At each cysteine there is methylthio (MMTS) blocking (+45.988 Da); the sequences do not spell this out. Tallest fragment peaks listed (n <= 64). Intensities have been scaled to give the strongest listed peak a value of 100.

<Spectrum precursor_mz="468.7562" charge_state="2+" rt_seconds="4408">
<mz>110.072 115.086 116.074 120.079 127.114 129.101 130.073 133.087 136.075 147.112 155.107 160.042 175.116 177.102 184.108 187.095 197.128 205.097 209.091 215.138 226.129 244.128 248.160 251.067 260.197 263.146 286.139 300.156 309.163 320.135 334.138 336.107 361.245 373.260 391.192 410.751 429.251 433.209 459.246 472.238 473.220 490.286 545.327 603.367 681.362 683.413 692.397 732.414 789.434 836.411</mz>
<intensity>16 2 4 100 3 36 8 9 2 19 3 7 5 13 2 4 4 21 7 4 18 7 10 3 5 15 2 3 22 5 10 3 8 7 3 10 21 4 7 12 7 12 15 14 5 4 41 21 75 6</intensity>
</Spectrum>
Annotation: Imm-F (120.079); y1-H2O+ (129.101); y1+ (147.112); a2+ (177.102); int LT-H2O (197.128); b2+ (205.097); int LT (215.138); y2+ (248.160); int GEI (300.156); b3+ (334.138); y3+ (361.245); y4+ (490.286); y5+ (603.367); y6+ (732.414); y7+ (789.434)
Ranking: {"FGEIELTK": 0.99}
Mods: none | Theoretical neutral mass: 935.4964 Da | Error: +1.5 ppm | Intensity explained: 54% | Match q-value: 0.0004

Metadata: Organism: Heligmosomoides polygyrus bakeri. The sample: material: excretory-secretory products; time: L4 stage (6 days post infection). Proteins were proteolysed with trypsin. The measurements were made on LTQ Orbitrap Elite.